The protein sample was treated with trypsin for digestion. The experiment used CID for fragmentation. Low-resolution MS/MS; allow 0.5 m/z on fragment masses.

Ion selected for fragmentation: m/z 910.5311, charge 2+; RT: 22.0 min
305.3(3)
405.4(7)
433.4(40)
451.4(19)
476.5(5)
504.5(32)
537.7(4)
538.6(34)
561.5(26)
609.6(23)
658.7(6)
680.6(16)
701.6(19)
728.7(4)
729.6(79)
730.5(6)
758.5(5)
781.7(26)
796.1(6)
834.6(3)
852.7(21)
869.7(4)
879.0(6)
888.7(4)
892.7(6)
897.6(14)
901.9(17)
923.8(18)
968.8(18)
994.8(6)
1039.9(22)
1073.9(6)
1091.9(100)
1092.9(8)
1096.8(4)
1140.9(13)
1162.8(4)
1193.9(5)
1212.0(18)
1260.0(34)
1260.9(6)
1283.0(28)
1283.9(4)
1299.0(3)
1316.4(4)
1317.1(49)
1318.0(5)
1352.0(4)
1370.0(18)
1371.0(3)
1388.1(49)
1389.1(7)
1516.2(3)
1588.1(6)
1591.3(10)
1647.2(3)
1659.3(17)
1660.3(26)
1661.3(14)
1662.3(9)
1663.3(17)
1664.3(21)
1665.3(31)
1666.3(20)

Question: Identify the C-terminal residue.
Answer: Lysine, symbol K.

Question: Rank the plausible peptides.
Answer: (+304.21)-QAGPAPAAATAASK(+304.21)
Posterior probability: 0.99

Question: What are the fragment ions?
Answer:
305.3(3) [?]
405.4(7) [a1]
433.4(40) [b1]
451.4(19) [y1]
476.5(5) [a2]
504.5(32) [b2]
537.7(4) [?]
538.6(34) [y2]
561.5(26) [b3]
609.6(23) [y3]
658.7(6) [b4]
680.6(16) [y4]
701.6(19) [a5]
728.7(4) [?]
729.6(79) [b5]
730.5(6) [b5 isotope]
758.5(5) [?]
781.7(26) [y5]
796.1(6) [?]
834.6(3) [y6-H2O]
852.7(21) [y6]
869.7(4) [a7]
879.0(6) [?]
888.7(4) [?]
892.7(6) [?]
897.6(14) [b7]
901.9(17) [p-H2O++]
923.8(18) [y7]
968.8(18) [b8]
994.8(6) [y8]
1039.9(22) [b9]
1073.9(6) [y9-H2O]
1091.9(100) [y9]
1092.9(8) [y9 isotope]
1096.8(4) [?]
1140.9(13) [b10]
1162.8(4) [y10]
1193.9(5) [b11-H2O]
1212.0(18) [b11]
1260.0(34) [y11]
1260.9(6) [y11 isotope]
1283.0(28) [b12]
1283.9(4) [b12 isotope]
1299.0(3) [y12-H2O]
1316.4(4) [?]
1317.1(49) [y12]
1318.0(5) [y12 isotope]
1352.0(4) [b13-H2O]
1370.0(18) [b13]
1371.0(3) [?]
1388.1(49) [y13]
1389.1(7) [y13 isotope]
1516.2(3) [?]
1588.1(6) [?]
1591.3(10) [?]
1647.2(3) [?]
1659.3(17) [?]
1660.3(26) [?]
1661.3(14) [?]
1662.3(9) [?]
1663.3(17) [?]
1664.3(21) [?]
1665.3(31) [?]
1666.3(20) [?]

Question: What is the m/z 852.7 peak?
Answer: Peak at m/z 852.7, assigned y6: the last 6 residues (ATAASK), charge 1+.